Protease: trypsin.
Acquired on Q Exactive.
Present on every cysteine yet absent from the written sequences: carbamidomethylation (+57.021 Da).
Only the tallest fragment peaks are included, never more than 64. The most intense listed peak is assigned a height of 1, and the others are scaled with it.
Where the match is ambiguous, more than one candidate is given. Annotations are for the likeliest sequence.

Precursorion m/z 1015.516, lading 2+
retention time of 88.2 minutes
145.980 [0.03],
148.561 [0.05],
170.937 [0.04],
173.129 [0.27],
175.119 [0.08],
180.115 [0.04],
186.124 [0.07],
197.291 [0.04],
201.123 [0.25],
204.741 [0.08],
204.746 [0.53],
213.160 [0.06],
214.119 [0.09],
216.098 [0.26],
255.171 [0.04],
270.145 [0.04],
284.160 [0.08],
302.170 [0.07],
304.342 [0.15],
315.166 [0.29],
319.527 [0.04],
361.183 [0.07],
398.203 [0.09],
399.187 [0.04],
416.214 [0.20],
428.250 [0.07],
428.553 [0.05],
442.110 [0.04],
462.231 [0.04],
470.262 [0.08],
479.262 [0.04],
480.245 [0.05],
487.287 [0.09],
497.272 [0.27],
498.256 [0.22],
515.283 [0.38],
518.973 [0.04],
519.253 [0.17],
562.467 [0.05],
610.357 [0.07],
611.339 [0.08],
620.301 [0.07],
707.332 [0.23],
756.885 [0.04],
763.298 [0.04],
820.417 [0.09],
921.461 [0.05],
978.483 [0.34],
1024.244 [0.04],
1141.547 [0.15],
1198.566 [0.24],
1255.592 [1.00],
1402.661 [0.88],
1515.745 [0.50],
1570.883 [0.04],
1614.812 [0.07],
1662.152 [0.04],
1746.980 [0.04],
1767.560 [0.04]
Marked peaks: a2 = 173.129, y1 = 175.119, internal NV-28 = 186.124, b2 = 201.123, internal VL = 213.160, internal NV = 214.119, internal TN = 216.098, b3-18 = 284.160, b3 = 302.170, internal TNV = 315.166, y3 = 361.183, b4-18 = 398.203, b4-17 = 399.187, b4 = 416.214, internal LTNV = 428.250, y4 = 462.231, a5 = 487.287, b5-18 = 497.272, b5-17 = 498.256, b5 = 515.283, y5 = 519.253, b6-18 = 610.357, b6-17 = 611.339, y6 = 620.301, y7 = 707.332, y8 = 820.417, y9 = 921.461, y10 = 978.483, y11 = 1141.547, y12 = 1198.566, y13 = 1255.592, y14 = 1402.661, y15 = 1515.745, y16 = 1614.812
Proposed sequence: SLTNVLFGGYGTLSTGTGER, 99%
Monoisotopic mass: 2029.0116 Da
Precursor neutral mass: 2029.017 Da